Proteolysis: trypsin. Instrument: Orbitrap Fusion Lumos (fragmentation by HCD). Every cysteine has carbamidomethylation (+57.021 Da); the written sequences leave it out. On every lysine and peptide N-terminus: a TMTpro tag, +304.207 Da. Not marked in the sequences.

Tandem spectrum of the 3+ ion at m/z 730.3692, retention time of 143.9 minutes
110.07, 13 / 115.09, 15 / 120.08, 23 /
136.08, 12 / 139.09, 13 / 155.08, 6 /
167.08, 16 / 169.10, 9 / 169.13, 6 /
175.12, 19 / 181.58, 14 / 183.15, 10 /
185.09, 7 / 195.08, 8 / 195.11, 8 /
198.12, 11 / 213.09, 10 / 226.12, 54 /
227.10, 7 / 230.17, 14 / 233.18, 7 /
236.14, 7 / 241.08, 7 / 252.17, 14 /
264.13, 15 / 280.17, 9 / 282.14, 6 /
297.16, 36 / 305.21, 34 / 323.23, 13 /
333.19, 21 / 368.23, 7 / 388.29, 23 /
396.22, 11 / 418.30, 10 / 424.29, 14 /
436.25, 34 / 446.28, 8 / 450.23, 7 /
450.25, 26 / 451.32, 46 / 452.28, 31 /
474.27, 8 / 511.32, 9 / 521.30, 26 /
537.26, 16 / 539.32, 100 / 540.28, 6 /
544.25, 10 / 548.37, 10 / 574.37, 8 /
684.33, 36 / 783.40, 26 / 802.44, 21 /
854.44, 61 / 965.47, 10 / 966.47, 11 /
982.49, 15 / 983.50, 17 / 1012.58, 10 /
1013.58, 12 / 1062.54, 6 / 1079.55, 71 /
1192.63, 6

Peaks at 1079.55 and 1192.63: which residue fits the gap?
The peaks are 113.08 apart, matching leucine or isoleucine (L/I) with residue mass 113.08.

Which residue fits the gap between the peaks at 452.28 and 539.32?
Delta = 87.04; match: serine (S) (residue mass 87.03).

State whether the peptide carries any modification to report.
Yes, list phosphorylation on S5.

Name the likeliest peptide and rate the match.
1) FSPPS(+79.97)PLPQAVFSTSSR | confident, 98%

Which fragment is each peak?
imm. F 120.08
int(SP-18) 167.08
y1 175.12
int(SP) 185.09
int(PP) 195.11
int(PQ-28) 198.12
int(PQ) 226.12
int(SPP-18) 264.13
int(SPP) 282.14
int(PQA) 297.16
tag ion 305.21
int(PQAV) 396.22
a1 424.29
int(PLPQ) 436.25
y4 450.23
b1 452.28
a2 511.32
b2-18 521.30
y5 537.26
b2 539.32
y10^2 540.28
y6 684.33
y7 783.40
b5-98 802.44
y8 854.44
y9-17 965.47
y9-17 13C 966.47
y9 982.49
y9 13C 983.50
b7-98 1012.58
b7-98 13C 1013.58
y10 1079.55
y11 1192.63